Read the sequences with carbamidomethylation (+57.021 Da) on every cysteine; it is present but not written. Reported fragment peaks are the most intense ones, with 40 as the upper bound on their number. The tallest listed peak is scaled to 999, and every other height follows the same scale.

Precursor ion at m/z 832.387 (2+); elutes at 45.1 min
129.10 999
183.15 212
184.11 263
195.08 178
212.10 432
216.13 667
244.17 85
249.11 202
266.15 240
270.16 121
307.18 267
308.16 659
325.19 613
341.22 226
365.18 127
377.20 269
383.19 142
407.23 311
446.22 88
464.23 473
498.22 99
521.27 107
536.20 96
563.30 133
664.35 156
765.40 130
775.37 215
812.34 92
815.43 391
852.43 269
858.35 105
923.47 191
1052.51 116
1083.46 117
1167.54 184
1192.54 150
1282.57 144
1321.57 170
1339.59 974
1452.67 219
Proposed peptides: {"NPLGDDEASTTVSKTE": 0.99}
PTMs: none | Bonds covered: 14 of 15 | From protein: Rhodopsin (RHO, P02699)
Assignments:
mz,ion
249.11,y2
377.20,y3
464.23,y4
563.30,y5
664.35,y6
765.40,y7
852.43,y8
923.47,y9
1052.51,y10
1167.54,y11
1282.57,y12
1339.59,y13
1452.67,y14
775.37,y15++
212.10,b2
325.19,b3
812.34,b8
446.22,y4-H2O
1321.57,y13-H2O
195.08,b2-NH3
307.18,b3-H2O
308.16,b3-NH3
365.18,b4-NH3
1083.46,b11-H2O
184.11,a2
216.13,internal SK
383.19,internal PLGD
498.22,internal PLGDD

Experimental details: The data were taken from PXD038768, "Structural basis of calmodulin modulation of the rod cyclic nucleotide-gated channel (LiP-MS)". The origin of the sample is Bos taurus. Conditions of this sample: material: rod outer segment membranes. The enzyme used for digestion was trypsin. Acquired on Orbitrap Exploris 480 with HCD.